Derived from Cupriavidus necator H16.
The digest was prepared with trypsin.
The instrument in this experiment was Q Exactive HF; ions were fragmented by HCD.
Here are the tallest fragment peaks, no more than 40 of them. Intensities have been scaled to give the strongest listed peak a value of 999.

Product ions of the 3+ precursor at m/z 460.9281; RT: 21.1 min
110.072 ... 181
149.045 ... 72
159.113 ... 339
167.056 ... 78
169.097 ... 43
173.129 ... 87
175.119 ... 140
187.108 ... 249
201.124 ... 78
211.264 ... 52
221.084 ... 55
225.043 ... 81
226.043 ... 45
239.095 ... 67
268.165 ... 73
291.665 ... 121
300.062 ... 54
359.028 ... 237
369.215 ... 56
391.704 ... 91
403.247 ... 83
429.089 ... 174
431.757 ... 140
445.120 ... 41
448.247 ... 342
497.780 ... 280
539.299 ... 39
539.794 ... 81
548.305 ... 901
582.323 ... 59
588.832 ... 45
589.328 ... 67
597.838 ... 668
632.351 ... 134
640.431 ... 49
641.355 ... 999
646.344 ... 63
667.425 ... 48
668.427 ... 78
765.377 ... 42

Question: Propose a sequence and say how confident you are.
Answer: VSVTVIAEHGGRR (very strong)

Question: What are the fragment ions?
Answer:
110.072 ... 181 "imm. H"
149.045 ... 72 "?"
159.113 ... 339 "a2+"
167.056 ... 78 "?"
169.097 ... 43 "b2-H2O+"
173.129 ... 87 "int. VT-CO"
175.119 ... 140 "y1+"
187.108 ... 249 "b2+"
201.124 ... 78 "int. VT"
211.264 ... 52 "?"
221.084 ... 55 "?"
225.043 ... 81 "?"
226.043 ... 45 "?"
239.095 ... 67 "?"
268.165 ... 73 "b3-H2O+"
291.665 ... 121 "y5++"
300.062 ... 54 "?"
359.028 ... 237 "?"
369.215 ... 56 "b4-H2O+"
391.704 ... 91 "y7++"
403.247 ... 83 "?"
429.089 ... 174 "?"
431.757 ... 140 "?"
445.120 ... 41 "?"
448.247 ... 342 "y8++"
497.780 ... 280 "y9++"
539.299 ... 39 "y10-H2O++"
539.794 ... 81 "y10-NH3++"
548.305 ... 901 "y10++"
582.323 ... 59 "y5+"
588.832 ... 45 "y11-H2O++"
589.328 ... 67 "y11-NH3++"
597.838 ... 668 "y11++"
632.351 ... 134 "y12-H2O++"
640.431 ... 49 "?"
641.355 ... 999 "y12++"
646.344 ... 63 "?"
667.425 ... 48 "?"
668.427 ... 78 "?"
765.377 ... 42 "y7-NH3+"

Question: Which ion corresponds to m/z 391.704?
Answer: Assignment for m/z 391.704: y7++, i.e. the last 7 residues (AEHGGRR), charge 2+.